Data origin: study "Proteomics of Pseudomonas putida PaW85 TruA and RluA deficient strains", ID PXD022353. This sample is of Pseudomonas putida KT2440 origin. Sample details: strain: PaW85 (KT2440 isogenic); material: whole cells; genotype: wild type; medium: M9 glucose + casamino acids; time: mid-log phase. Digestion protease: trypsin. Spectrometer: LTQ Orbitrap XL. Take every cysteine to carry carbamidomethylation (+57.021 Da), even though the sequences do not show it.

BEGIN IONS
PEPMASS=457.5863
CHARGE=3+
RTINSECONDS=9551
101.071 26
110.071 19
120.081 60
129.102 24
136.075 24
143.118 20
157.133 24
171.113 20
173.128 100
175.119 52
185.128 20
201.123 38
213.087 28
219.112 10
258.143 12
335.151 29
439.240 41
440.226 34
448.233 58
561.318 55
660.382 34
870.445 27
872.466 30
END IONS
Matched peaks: y1 +R (175.119); y2 +C (335.151); y3 +I (448.233); y4 +L (561.318); y5 +V (660.382); y7 +PD (872.466); b2 +SI (201.123); b3 +G (258.143); a2 (173.128); int. IG-CO (143.118); int. IG (171.113); int. PD (213.087); imm Q (101.071)
Peptide: SIGLQPDVLICR
Certainty: near certain
Modifications: only the fixed ones
Chemical formula: C59H103N17O18S
Calculated mass: 1369.7388 Da
Precursor mass error: -1.2 ppm
Bond coverage: 8 of 11
From protein: CTP synthase (pyrG, Q88MG1)
Organism: Pseudomonas putida
Stretches of unproven order: S1-I2, L4-Q5, P6-D7